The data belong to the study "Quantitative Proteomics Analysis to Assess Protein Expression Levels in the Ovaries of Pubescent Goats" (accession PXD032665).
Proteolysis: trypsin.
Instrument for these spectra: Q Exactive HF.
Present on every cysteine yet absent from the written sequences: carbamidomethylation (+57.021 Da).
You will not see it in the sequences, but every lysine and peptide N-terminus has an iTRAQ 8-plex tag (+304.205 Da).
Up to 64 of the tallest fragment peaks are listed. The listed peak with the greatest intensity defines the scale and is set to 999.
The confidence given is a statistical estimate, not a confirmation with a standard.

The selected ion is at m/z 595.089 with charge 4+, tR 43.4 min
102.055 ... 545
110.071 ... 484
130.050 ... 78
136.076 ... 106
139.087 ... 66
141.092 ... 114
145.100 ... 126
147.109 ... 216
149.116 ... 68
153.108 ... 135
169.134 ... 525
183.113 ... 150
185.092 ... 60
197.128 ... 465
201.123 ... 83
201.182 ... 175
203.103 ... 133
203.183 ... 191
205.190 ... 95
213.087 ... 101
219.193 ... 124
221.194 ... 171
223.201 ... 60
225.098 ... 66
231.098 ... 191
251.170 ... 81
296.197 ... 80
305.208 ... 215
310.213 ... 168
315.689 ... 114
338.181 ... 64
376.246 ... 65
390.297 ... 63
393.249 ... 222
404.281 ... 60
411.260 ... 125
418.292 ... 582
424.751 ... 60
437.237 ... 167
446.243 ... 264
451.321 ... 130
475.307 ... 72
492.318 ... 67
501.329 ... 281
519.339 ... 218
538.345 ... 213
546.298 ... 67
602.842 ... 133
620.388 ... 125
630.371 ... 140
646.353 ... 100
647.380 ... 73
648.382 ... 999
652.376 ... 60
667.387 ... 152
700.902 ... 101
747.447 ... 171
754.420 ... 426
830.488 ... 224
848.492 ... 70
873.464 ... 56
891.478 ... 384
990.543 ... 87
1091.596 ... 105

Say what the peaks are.
451.321: y_1+; 538.345: y_2+; 667.387: y_3+; 754.420: y_4+; 891.478: y_5+; 446.243: y_5++; 990.543: y_6+; 1091.596: y_7+; 546.298: y_7++; 602.842: y_8++; 652.376: y_9++; 700.902: y_10++; 418.292: b_1+; 519.339: b_2+; 648.382: b_3+; 747.447: b_4+; 848.492: b_5+; 873.464: y_5-H2O+; 437.237: y_5-H2O++; 501.329: b_2-H2O+; 630.371: b_3-H2O+; 830.488: b_5-H2O+; 390.297: a_1+; 620.388: a_3+; 169.134: internal PV-CO; 183.113: internal VT-H2O; 197.128: internal PV; 201.123: internal VT; 203.103: internal TE-CO; 213.087: internal TE-H2O; 225.098: internal HS; 231.098: internal TE; 310.213: internal PVL; 338.181: internal TVH; 411.260: internal PVLT; 647.380: internal PVLTVH; 102.055: imm. E; 110.071: imm. H; 305.208: cleaved tag

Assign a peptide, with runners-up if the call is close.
{"LTEVTEPVLTVHSESK": "firm"}

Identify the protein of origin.
Pinin (PNN, A0A452EVQ6), residues 555 to 570; it is shared, with other genes numbering 3.

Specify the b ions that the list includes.
b1, b2, b3, b4 and b5.

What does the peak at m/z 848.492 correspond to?
m/z 848.492 is labelled b_5+, which refers to the first 5 residues (LTEVT), charge 1+.

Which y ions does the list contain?
y1, y2, y3, y4, y5, y6, y7, y8, y9 and y10.